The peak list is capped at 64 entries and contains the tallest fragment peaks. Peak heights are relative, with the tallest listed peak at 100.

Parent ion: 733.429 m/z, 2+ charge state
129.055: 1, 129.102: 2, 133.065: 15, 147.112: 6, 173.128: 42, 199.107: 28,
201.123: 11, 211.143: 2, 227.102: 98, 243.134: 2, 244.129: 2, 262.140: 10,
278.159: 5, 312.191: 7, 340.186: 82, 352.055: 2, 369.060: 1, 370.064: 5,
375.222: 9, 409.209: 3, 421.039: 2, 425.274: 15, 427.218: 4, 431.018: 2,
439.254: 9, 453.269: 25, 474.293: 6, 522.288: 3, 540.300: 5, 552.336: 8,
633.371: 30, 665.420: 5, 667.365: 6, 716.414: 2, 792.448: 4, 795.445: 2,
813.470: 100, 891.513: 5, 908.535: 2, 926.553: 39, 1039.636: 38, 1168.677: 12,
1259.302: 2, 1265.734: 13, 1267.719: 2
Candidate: SLPEILPLEVIDK
Confidence: very strong, 99%
Other possibilities: -
Chemical formula: C68H116N14O21 | Share of listed intensity explained: 89% | Backbone bonds with an ion: 10 of 12 | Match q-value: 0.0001 | Observed mass: 1464.843 Da | Order not shown by the fragments: S1-L2, L8-E9
Annotated peaks: 147.112 y1 | 262.140 y2 | 375.222 y3 | 474.293 y4 | 716.414 y6 | 813.470 y7 | 926.553 y8 | 1039.636 y9 | 1168.677 y10 | 1265.734 y11 | 633.371 y11++ | 201.123 b2 | 427.218 b4 | 540.300 b5 | 129.102 y1-H2O | 244.129 y2-H2O | 908.535 y8-H2O | 409.209 b4-H2O | 522.288 b5-H2O | 173.128 a2 | 199.107 internal PE-CO | 211.143 internal LP | 227.102 internal PE | 243.134 internal EI | 340.186 internal LPE | 439.254 internal PLEV | 453.269 internal LPEI | 552.336 internal PLEVI | 667.365 internal PLEVID

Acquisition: The sample was obtained from Saccharomyces cerevisiae. Sample details: strain: BY4741; material: cells; genotype: ARD1-protein A tagged; treatment: bait Ard1p (NatA); extract: IgG affinity purification of translating ribosomes (sel-TRAP). Enzyme used for proteolysis: trypsin. Peptides were fragmented with HCD and the spectra were recorded on Q Exactive.